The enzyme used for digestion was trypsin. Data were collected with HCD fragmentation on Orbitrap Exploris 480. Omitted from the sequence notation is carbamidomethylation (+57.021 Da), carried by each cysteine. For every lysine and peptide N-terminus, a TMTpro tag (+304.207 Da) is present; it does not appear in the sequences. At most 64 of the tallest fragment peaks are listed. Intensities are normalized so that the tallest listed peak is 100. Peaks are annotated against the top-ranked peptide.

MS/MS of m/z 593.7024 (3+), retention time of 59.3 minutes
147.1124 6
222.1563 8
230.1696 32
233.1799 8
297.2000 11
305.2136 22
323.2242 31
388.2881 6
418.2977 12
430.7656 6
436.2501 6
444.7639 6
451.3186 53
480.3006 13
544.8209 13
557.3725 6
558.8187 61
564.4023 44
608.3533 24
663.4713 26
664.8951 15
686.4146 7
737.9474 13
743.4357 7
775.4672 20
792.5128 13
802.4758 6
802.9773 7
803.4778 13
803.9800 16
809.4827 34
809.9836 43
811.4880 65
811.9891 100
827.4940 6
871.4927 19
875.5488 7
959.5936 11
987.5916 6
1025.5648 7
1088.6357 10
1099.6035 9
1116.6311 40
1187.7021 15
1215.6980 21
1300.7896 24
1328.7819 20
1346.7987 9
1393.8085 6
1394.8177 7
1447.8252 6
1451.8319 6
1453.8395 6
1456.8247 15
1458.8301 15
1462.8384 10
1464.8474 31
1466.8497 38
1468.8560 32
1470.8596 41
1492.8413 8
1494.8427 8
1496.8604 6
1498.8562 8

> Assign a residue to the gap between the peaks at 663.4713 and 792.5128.
Delta = 129.0415; match: glutamate (E) (residue mass 129.0426).

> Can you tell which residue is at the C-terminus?
Lysine, i.e. K.

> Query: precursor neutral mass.
The expression (m/z − 1.00728) × 3 evaluates to 1778.085 Da.

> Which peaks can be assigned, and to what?
451.3186 -> y1; 564.4023 -> y2; 663.4713 -> y3; 792.5128 -> y4; 418.2977 -> b1; 444.7639 -> b5 2+; 987.5916 -> b6; 1116.6311 -> b7; 558.8187 -> b7 2+; 1215.6980 -> b8; 608.3533 -> b8 2+; 1328.7819 -> b9; 664.8951 -> b9 2+; 1187.7021 -> y8-H2O; 557.3725 -> b2-NH3; 686.4146 -> b3-NH3; 743.4357 -> b4-NH3; 871.4927 -> b5-NH3; 436.2501 -> b5-NH3 2+; 1099.6035 -> b7-NH3; 959.5936 -> a6; 1088.6357 -> a7; 1300.7896 -> a9; 305.2136 -> tag ion

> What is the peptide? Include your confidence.
IREGQVEVLK
Estimated probability: 99%
Alternatives: n/a

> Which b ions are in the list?
b1, b5, b6, b7, b8 and b9.

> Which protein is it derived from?
Caveolae-associated protein 1 (CAVIN1, Q6NZI2), residues 328 to 337.

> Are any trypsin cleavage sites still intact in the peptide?
1, located after R2.